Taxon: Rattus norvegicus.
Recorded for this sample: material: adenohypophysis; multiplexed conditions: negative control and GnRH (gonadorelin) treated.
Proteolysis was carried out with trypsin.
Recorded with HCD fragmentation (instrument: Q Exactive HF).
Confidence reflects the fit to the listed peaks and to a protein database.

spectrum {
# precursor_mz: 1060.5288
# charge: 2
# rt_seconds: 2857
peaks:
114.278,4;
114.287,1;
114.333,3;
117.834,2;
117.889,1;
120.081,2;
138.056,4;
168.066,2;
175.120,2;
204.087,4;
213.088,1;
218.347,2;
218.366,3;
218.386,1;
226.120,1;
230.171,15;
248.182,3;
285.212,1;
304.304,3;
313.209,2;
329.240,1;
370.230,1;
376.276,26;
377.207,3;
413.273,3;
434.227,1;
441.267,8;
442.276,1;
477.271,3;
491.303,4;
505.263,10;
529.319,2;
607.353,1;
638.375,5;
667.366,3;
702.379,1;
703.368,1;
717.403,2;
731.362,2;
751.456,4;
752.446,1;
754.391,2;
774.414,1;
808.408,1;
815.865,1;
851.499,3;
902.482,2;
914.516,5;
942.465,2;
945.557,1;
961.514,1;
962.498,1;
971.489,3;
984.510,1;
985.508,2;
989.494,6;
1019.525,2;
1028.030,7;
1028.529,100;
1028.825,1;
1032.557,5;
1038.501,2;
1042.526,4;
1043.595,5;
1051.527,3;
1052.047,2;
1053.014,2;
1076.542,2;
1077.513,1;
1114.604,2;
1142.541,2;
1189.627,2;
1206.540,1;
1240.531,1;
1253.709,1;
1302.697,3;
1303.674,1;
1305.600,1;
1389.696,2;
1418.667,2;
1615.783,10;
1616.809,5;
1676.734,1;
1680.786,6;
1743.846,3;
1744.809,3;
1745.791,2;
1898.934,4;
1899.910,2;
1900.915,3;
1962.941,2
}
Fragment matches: 120.081 -> imm(F), 226.120 -> internal GAP, 230.171 -> whole tag, 370.230 -> b2-64, 376.276 -> y1, 377.207 -> b1, 434.227 -> b2, 441.267 -> b3-64, 477.271 -> a3, 491.303 -> y2, 505.263 -> b3, 638.375 -> y3, 667.366 -> b5-64, 703.368 -> a5, 731.362 -> b5, 751.456 -> y4, 754.391 -> b6-64, 808.408 -> y12^2, 914.516 -> y5, 1028.529 -> precursor-64^2, 1051.527 -> precursor-18^2, 1114.604 -> y7, 1142.541 -> b10-64, 1206.540 -> b10, 1305.600 -> b11-64, 1389.696 -> y10, 1615.783 -> y12, 1680.786 -> b14-64, 1743.846 -> y14, 1744.809 -> b14
Sequence: (+229.16)-M(+15.99)GAPESGMAEYLFDK(+229.16) (prob. 99%)
Monoisotopic mass: 2119.0372 Da
Mass error: +2.8 ppm
Bonds covered: 10 of 14
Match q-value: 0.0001
Residues whose order the peaks leave open: P4-E5, S6-M8, A9-E10